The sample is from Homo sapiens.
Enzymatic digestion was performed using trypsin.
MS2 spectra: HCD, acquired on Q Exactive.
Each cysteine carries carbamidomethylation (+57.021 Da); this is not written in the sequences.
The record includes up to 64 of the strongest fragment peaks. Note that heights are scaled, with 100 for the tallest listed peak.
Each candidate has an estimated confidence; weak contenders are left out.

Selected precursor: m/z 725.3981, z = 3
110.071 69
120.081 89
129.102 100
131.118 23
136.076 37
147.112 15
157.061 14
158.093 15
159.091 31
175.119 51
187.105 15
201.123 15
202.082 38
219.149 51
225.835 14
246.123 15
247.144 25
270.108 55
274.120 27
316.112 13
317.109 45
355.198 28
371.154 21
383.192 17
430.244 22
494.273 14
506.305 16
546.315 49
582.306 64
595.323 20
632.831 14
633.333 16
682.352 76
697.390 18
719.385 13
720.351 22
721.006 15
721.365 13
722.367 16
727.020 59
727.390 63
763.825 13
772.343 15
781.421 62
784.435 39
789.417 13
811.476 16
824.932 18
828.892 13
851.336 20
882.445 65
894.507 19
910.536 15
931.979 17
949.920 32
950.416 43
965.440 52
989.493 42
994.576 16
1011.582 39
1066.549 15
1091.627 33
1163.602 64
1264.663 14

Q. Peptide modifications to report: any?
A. No modification to report.

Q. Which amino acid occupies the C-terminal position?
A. R = arginine.

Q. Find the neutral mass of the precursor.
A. Mass (neutral) 2173.172 Da, computed as (m/z − 1.00728) × 3.

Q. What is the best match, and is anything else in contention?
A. LKELAQQVTPGDIVSTYGVR
Assignment confidence: high

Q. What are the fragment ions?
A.
y6	682.352
y11	1163.602
y11^2+	582.306
y7	781.421
int PGD	270.108
y1	175.119
b10-17^2+	546.315
b9	1011.582
imm(Y)	136.076
int VTPG	355.198
int TPGD	371.154
y5	595.323
y8	894.507
b13^2+	697.390
int PGDI	383.192
b7	811.476
y12^2+ iso1	633.333
y10	1066.549
y1-17	158.093
b8	910.536
y4	494.273
y12	1264.663
y12^2+	632.831
prec-18^3+	719.385